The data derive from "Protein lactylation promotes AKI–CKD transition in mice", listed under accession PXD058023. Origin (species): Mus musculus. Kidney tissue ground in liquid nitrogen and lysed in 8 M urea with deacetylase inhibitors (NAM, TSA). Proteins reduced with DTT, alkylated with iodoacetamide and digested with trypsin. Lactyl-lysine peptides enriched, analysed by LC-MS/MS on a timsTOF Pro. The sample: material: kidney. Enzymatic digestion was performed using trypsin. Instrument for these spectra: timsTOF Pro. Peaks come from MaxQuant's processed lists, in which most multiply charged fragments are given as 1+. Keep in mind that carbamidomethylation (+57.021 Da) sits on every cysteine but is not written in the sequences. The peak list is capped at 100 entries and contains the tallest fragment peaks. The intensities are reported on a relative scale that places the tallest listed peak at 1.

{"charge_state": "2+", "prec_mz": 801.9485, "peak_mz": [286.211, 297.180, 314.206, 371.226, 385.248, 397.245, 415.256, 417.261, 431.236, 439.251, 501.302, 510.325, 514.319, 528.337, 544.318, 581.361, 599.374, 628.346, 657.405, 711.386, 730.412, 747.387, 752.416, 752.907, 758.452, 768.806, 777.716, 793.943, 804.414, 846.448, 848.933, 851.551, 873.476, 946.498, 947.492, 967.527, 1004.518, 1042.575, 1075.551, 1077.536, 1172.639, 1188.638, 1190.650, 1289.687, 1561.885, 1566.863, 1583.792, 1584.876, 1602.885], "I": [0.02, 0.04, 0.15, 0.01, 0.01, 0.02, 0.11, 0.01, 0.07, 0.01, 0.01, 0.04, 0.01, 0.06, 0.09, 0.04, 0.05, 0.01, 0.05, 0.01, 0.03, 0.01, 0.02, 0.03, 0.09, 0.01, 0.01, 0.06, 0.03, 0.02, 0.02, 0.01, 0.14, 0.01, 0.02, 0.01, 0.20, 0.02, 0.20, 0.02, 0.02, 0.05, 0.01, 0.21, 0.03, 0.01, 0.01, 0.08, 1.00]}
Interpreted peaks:
431.236 y4
544.318 y5
657.405 y6
758.452 y7
873.476 y8
1004.518 y9
1075.551 y10
1188.638 y11
1289.687 y12
752.416 y13 2+
314.206 b2
415.256 b3
528.337 b4
599.374 b5
730.412 b6
946.498 b8
1172.639 b10
297.180 b2-NH3
397.245 b3-H2O
510.325 b4-H2O
581.361 b5-H2O
286.211 a2
1602.885 precursor
Peptide: VK(hib)TLAMDTILANAR
ID confidence: 90%
Other possibilities: none
Elemental formula: C69H123N19O22S | Matched intensity: 84% | Cleavages seen: 10 of 13 | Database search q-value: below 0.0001 | Protein match: Glucosamine-6-phosphate deaminase 1 (Gnpda1, O88958) | Protein positions: 159-172 | Measured neutral mass: 1601.882 Da | Stretches of unproven order: A11-R14